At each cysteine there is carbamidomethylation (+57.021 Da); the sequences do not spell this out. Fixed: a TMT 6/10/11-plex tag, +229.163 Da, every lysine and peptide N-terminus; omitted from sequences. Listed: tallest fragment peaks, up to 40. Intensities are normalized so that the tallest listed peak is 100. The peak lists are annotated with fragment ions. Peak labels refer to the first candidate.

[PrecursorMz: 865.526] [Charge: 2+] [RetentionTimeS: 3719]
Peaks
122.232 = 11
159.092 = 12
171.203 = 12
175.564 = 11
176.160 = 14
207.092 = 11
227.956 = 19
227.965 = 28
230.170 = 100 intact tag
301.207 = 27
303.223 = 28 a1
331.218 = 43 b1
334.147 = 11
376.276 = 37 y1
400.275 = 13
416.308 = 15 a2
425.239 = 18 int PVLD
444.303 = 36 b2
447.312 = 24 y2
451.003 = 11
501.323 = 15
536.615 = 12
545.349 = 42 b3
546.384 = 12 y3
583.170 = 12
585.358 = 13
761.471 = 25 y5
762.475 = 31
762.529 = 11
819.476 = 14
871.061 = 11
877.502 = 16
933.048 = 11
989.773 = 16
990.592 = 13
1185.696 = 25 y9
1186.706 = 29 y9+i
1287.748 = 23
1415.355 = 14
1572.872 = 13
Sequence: TITPVLDSQVAK (near certain, 99%)
Modifications: only the fixed ones | Calculated monoisotopic mass: 1729.0391 Da | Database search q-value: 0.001 | Measured neutral mass: 1729.037 Da | Residues whose order the peaks leave open: P4-D7, S8-Q9

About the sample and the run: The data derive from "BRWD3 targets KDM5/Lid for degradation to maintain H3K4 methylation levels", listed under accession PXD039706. Species of origin: Drosophila melanogaster. Cleavage enzyme: trypsin. Mass spectrometer: Orbitrap Fusion. Fragmentation method: HCD.